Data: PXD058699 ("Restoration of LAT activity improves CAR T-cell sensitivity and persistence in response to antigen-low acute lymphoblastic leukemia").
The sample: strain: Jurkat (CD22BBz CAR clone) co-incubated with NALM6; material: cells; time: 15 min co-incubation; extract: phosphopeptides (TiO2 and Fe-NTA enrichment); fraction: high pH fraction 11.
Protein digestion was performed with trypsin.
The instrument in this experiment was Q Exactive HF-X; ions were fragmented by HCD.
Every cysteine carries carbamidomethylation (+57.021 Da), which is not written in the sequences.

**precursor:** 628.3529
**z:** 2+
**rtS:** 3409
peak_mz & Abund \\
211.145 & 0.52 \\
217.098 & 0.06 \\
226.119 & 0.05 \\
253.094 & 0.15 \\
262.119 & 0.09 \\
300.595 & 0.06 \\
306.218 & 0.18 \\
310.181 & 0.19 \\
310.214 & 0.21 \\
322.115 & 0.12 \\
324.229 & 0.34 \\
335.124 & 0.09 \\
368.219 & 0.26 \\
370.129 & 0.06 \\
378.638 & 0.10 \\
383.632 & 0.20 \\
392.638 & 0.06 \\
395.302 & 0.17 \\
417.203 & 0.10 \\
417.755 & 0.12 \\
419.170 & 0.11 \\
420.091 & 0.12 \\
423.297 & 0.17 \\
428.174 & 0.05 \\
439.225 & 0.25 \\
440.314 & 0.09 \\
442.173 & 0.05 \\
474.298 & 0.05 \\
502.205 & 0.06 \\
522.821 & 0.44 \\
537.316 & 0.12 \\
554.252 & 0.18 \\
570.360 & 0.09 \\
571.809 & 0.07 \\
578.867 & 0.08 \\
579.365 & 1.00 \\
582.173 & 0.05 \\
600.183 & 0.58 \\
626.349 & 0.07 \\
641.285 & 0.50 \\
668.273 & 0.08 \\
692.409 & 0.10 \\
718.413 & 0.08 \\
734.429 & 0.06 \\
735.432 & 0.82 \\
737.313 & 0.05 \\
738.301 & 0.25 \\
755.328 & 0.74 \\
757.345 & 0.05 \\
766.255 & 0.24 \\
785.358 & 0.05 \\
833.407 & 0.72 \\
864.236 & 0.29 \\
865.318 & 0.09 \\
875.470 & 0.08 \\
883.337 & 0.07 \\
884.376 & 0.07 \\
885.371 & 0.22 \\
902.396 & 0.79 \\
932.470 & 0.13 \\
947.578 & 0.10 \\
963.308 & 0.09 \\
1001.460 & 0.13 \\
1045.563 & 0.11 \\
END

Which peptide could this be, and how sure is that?
LPLVPES(ph)PR(+6)R(+6), probability 99%

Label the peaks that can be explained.
| m/z | ion |
|---|---|
| 579.365 | precursor-H3PO4++ |
| 735.432 | y6-H3PO4 |
| 833.407 | y6 |
| 211.145 | b2 |
| 522.821 | y9-H3PO4++ |
| 324.229 | b3 |
| 368.219 | y6-H3PO4++ |
| 310.214 | internal-PLV |
| 306.218 | b3-H2O |
| 395.302 | a4 |
| 423.297 | b4 |
| 932.470 | y7 |
| 417.755 | y7-H3PO4++ |
| 1045.563 | y8 |
| 947.578 | y8-H3PO4 |
| 417.203 | y6++ |
| 440.314 | y3 |
| 718.413 | b7-H3PO4 |
| 571.809 | y9++ |
| 474.298 | y8-H3PO4++ |

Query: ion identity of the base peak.
Identity of m/z 579.365: precursor-H3PO4++ - the whole peptide after loss of phosphoric acid.

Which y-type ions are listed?
y3, y6, y7, y8 and y9.

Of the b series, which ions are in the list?
b2, b3 and b4.

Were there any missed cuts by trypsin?
No, none.